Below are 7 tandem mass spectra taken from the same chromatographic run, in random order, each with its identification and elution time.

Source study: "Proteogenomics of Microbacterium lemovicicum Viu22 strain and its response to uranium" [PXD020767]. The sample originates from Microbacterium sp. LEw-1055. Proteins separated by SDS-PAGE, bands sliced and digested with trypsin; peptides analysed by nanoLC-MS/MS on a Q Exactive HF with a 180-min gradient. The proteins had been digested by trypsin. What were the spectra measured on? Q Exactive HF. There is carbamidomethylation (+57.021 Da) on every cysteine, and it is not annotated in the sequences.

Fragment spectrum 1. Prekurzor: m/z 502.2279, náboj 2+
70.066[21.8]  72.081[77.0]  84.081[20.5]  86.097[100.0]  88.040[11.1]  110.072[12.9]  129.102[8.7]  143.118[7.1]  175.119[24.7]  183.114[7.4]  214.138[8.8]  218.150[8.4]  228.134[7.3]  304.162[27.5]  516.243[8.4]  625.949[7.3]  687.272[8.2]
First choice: LNEMPDER
Match confidence: 0.98
Could also be: none
Interpreted peaks: Imm-P 70.066, Imm-L/I 86.097, Imm-D 88.040, y_1 175.119, b_2 228.134, y_2 304.162, y_4 516.243
RT (min): 24.6

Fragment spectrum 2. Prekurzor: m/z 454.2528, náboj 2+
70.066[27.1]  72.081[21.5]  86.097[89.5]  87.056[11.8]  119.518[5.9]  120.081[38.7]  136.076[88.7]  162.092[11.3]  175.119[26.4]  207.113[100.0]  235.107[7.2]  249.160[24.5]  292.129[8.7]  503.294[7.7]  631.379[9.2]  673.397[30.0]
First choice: SFGLNLTR
Match confidence: 0.98
Could also be: none
Interpreted peaks: Imm-L/I 86.097, Imm-N 87.056, Imm-F 120.081, y_1 175.119, a_2 207.113, b_2 235.107, b_3 292.129, y_4 503.294, y_6 673.397
RT (min): 59.5

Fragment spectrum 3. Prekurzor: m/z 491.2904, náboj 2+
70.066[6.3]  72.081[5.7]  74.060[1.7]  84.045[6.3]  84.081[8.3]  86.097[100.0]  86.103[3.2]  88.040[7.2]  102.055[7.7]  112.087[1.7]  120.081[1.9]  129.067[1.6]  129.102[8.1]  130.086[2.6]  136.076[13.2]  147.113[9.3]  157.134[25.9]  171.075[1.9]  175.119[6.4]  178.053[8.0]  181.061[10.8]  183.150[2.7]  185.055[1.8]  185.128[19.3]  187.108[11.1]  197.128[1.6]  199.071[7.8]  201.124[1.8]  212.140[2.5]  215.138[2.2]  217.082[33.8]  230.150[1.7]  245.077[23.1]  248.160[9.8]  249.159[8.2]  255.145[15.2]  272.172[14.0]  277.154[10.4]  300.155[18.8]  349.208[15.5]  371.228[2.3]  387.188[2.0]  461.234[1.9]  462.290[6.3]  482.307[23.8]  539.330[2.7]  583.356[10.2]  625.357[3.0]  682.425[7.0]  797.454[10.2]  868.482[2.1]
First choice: LADVTPIPR
Match confidence: 0.99
Could also be: none
Interpreted peaks: Imm-P 70.066, Imm-V 72.081, Imm-T 74.060, Imm-L/I 86.097, Imm-D 88.040, Imm-R-NH3 112.087, a_2 157.134, y_1 175.119, b_2 185.128, internal VT 201.124, y_2-NH3 255.145, y_2 272.172, b_3 300.155, internal ADVT 387.188, y_4 482.307, y_5 583.356, y_6 682.425, y_7 797.454, y_8 868.482
RT (min): 44.7

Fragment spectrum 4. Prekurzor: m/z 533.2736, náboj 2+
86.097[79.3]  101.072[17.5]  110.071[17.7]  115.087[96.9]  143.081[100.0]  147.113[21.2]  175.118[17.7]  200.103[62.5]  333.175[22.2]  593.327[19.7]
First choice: AAGAMALFGEK
Match confidence: 0.99
Could also be: none
Interpreted peaks: Imm-L/I 86.097, a_2 115.087, b_2 143.081, y_1 147.113, b_3 200.103, y_3 333.175, y_5 593.327
RT (min): 63.4

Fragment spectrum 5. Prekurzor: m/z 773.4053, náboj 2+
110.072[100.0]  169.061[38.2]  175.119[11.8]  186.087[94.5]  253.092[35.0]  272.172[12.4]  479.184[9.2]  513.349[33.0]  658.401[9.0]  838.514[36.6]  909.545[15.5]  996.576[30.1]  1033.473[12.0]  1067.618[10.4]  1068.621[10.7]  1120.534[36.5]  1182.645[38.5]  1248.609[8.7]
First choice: PEHDASAPIDIKPR
Match confidence: 0.99
Could also be: none
Interpreted peaks: Imm-H 110.072, y_1 175.119, internal HD 253.092, y_2 272.172, b_4 479.184, y_4 513.349, y_7 838.514, y_8 909.545, y_9 996.576, b_10 1033.473, y_10 1067.618, y_10 isotope 1068.621, y_11 1182.645
RT (min): 26.1

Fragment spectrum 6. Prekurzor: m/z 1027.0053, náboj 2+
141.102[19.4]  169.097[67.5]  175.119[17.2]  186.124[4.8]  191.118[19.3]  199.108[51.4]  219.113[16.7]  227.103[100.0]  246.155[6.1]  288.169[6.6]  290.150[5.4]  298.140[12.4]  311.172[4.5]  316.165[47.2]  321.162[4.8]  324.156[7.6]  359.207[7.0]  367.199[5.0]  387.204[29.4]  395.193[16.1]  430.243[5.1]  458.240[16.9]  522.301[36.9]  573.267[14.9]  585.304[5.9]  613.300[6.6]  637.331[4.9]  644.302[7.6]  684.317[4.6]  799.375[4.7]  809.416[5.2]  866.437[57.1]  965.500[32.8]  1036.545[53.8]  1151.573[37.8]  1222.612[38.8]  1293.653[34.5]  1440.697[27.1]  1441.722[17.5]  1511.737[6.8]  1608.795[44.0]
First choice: FAPEPAFAADAVGTADLYAR
Match confidence: 0.99
Could also be: none
Interpreted peaks: internal AP-CO 141.102, internal AP 169.097, y_1 175.119, a_2 191.118, internal PE-CO 199.108, b_2 219.113, internal PE 227.103, y_2 246.155, a_3 288.169, internal AFA 290.150, internal APE 298.140, b_3 316.165, internal PEP 324.156, internal PAFA 387.204, internal APEP 395.193, internal PAFAA 458.240, y_4 522.301, internal PAFAAD 573.267, a_6 585.304, b_6 613.300, y_5 637.331, y_7 809.416, y_8 866.437, y_9 965.500, y_10 1036.545, y_11 1151.573, y_12 1222.612, y_13 1293.653, y_14 1440.697, y_15 1511.737, y_16 1608.795
RT (min): 94.5

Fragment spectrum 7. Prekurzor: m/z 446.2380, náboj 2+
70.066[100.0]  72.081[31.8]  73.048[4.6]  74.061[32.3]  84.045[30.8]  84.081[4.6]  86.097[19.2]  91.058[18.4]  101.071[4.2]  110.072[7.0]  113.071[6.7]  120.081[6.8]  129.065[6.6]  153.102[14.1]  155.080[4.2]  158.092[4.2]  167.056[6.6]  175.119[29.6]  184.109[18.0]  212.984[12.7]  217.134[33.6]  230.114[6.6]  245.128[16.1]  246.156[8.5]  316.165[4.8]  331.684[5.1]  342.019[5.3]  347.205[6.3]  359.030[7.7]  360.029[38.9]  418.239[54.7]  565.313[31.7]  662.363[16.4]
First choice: AGTPFAATR
Match confidence: 0.99
Could also be: none
Interpreted peaks: Imm-P 70.066, Imm-T 74.061, a_2 101.071, Imm-F 120.081, b_2 129.065, y_1-NH3 158.092, y_1 175.119, internal PF-CO 217.134, b_3 230.114, internal PF 245.128, internal PFA 316.165, y_6^2+ 331.684, y_3 347.205, y_4 418.239, y_5 565.313, y_6 662.363
RT (min): 26.6